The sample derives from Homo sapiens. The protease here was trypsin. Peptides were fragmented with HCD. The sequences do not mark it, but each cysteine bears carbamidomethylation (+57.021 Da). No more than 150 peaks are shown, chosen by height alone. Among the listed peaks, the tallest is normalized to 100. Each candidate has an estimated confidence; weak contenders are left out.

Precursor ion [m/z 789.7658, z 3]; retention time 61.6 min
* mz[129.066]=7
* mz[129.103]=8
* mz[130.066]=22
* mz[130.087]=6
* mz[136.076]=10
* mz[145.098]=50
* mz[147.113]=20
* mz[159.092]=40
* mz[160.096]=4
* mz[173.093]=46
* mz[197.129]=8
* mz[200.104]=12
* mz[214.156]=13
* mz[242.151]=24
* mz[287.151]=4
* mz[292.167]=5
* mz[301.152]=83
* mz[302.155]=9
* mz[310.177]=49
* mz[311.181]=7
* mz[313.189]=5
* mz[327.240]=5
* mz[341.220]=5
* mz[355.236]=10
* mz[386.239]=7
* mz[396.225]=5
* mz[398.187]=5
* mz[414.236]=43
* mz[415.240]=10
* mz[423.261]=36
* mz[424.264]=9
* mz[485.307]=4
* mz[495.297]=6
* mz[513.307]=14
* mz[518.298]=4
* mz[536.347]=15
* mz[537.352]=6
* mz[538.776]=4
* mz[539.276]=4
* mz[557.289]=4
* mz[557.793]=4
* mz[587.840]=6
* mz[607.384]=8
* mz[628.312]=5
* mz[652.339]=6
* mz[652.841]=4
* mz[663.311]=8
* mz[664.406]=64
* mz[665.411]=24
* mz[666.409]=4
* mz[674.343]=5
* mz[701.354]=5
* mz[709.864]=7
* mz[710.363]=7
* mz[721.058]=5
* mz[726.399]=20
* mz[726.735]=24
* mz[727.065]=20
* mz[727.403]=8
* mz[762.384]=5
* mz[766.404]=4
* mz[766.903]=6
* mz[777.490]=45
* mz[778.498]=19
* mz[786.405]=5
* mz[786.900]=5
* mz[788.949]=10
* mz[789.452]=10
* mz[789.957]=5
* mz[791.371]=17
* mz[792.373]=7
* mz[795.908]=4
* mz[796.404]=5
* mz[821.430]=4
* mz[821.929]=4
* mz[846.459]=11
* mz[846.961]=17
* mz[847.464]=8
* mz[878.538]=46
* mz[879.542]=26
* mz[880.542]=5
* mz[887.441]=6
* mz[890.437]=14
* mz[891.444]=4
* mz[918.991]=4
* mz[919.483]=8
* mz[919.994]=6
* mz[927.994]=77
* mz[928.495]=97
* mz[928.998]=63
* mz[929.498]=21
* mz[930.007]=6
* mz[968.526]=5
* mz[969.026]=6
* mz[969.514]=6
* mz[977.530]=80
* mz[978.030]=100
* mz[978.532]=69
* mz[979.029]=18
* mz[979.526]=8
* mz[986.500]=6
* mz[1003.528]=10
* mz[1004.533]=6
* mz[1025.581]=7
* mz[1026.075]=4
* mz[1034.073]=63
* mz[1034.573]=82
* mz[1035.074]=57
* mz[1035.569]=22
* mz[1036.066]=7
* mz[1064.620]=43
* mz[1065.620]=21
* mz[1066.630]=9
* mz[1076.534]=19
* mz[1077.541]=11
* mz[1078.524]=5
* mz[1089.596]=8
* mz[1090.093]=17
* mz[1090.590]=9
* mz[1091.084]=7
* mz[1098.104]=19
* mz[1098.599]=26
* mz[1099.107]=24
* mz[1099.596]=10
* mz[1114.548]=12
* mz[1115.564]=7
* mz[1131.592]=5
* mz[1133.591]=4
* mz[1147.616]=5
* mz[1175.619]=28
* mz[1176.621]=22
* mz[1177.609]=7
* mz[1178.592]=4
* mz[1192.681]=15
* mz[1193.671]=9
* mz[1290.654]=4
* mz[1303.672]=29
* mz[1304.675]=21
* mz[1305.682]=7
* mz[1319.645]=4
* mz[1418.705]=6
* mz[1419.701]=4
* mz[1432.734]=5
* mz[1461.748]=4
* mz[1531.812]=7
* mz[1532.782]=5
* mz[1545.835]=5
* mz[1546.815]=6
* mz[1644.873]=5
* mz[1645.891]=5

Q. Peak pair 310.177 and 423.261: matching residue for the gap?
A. Here the gap is 113.084, a match for leucine or isoleucine (L/I) with its residue mass of 113.084.

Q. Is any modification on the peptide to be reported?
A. Negative.

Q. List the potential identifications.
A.
#1 TAQLVYDREVQWTLGAILYK: almost certain, 99%

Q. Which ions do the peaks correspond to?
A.
m/z 147.113: y1
m/z 310.177: y2
m/z 423.261: y3
m/z 536.347: y4
m/z 607.384: y5
m/z 664.406: y6
m/z 777.490: y7
m/z 878.538: y8
m/z 1064.620: y9
m/z 1192.681: y10
m/z 846.459: y14²⁺
m/z 927.994: y15²⁺
m/z 977.530: y16²⁺
m/z 1034.073: y17²⁺
m/z 1098.104: y18²⁺
m/z 173.093: b2
m/z 301.152: b3
m/z 414.236: b4
m/z 513.307: b5
m/z 1076.534: b9
m/z 538.776: b9²⁺
m/z 1175.619: b10
m/z 1303.672: b11
m/z 652.339: b11²⁺
m/z 795.908: b13²⁺
m/z 129.103: y1-H2O
m/z 130.087: y1-NH3
m/z 292.167: y2-H2O
m/z 587.840: y10-H2O²⁺
m/z 918.991: y15-H2O²⁺
m/z 919.483: y15-NH3²⁺
m/z 968.526: y16-H2O²⁺
m/z 1089.596: y18-NH3²⁺
m/z 396.225: b4-H2O
m/z 495.297: b5-H2O
m/z 786.900: b13-H2O²⁺
m/z 145.098: a2
m/z 386.239: a4
m/z 485.307: a5
m/z 1147.616: a10
m/z 129.066: internal-GA
m/z 200.104: internal-AQ
m/z 214.156: internal-QL-CO
m/z 242.151: internal-QL
m/z 313.189: internal-AQL
m/z 341.220: internal-QLV
m/z 355.236: internal-LGAI
m/z 136.076: Y immonium
m/z 159.092: W immonium
m/z 160.096: W immonium M+1
m/z 302.155: b3 M+1
m/z 311.181: y2 M+1
m/z 415.240: b4 M+1
m/z 424.264: y3 M+1
m/z 537.352: y4 M+1
m/z 539.276: b9²⁺ M+1
m/z 652.841: b11²⁺ M+1
m/z 665.411: y6 M+1
m/z 666.409: y6 M+2
m/z 778.498: y7 M+1
m/z 796.404: b13²⁺ M+1
m/z 846.961: y14²⁺ M+1
m/z 847.464: y14²⁺ M+2
m/z 879.542: y8 M+1
m/z 880.542: y8 M+2
m/z 928.495: y15²⁺ M+1
m/z 928.998: y15²⁺ M+2
m/z 929.498: y15²⁺ M+3
m/z 969.026: y16-H2O²⁺ M+1
m/z 978.030: y16²⁺ M+1
m/z 978.532: y16²⁺ M+2
m/z 979.029: y16²⁺ M+3
m/z 1034.573: y17²⁺ M+1
m/z 1035.074: y17²⁺ M+2
m/z 1035.569: y17²⁺ M+3
m/z 1065.620: y9 M+1
m/z 1066.630: y9 M+2
m/z 1077.541: b9 M+1
m/z 1090.093: y18-NH3²⁺ M+1
m/z 1090.590: y18-NH3²⁺ M+2
m/z 1091.084: y18-NH3²⁺ M+3
m/z 1098.599: y18²⁺ M+1
m/z 1099.107: y18²⁺ M+2
m/z 1176.621: b10 M+1
m/z 1304.675: b11 M+1
m/z 1305.682: b11 M+2